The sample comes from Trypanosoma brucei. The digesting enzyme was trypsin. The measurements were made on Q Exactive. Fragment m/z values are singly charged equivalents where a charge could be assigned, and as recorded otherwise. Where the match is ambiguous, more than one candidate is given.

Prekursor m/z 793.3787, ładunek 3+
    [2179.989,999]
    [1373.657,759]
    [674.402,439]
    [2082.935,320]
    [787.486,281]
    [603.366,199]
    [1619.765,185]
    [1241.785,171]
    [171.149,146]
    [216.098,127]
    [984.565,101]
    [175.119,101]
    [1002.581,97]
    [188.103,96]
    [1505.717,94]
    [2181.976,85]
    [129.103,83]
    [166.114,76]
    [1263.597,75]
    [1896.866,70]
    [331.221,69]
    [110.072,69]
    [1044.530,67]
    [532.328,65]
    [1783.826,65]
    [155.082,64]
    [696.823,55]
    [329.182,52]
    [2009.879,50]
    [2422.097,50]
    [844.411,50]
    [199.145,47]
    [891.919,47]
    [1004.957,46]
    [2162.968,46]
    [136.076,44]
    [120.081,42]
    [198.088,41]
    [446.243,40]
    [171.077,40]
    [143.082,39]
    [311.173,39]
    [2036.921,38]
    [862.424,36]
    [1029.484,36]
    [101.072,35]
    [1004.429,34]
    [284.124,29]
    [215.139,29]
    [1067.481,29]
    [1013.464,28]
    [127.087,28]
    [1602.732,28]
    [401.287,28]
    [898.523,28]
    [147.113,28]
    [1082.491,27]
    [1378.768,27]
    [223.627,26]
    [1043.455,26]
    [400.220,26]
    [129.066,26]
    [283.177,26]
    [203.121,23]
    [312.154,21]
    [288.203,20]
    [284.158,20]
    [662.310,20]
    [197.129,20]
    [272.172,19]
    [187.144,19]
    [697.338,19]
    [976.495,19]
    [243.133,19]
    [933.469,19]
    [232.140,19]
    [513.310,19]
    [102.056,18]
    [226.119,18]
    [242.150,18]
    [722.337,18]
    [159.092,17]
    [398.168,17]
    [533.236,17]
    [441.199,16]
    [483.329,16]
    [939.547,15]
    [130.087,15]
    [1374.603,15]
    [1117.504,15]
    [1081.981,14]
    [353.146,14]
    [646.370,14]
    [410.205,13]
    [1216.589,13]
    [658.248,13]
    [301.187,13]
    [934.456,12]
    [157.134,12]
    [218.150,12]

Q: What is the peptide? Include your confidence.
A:
* VVPGT[Formyl]NYNLEIQC[Carbamidomethyl]GMIDDRR [fairly high, 90%]

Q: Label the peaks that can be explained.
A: Imm-Q = 101.072; Imm-E = 102.056; Imm-Y = 136.076; y2(2+) = 166.114; a2 = 171.149; y1 = 175.119; b2 = 199.145; y3(2+) = 223.627; int. PGT[Formyl] = 284.124; y2 = 331.221; int. PGT[Formyl]N = 398.168; y3 = 446.243; y11(2+) = 696.823; y7-H2O = 844.411; y7 = 862.424; y14(2+) = 891.919; y16-NH3(2+) = 1004.957; y16(2+) = 1013.464; y18-NH3(2+) = 1081.981; y18-NH3(2+)+i = 1082.491; y10 = 1263.597; y12 = 1505.717; y13-NH3 = 1602.732; y13 = 1619.765; y15 = 1896.866; y17 = 2082.935; y18-NH3 = 2162.968; y18 = 2179.989

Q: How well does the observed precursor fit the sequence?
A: The calculated value is m/z 793.3791, and the resulting error is -0.5 ppm.

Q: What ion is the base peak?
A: m/z 2179.989 is identified as y18, representing the last 18 residues (PGTNYNLEIQCGMIDDRR), charge 1+.

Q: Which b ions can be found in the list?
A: b2.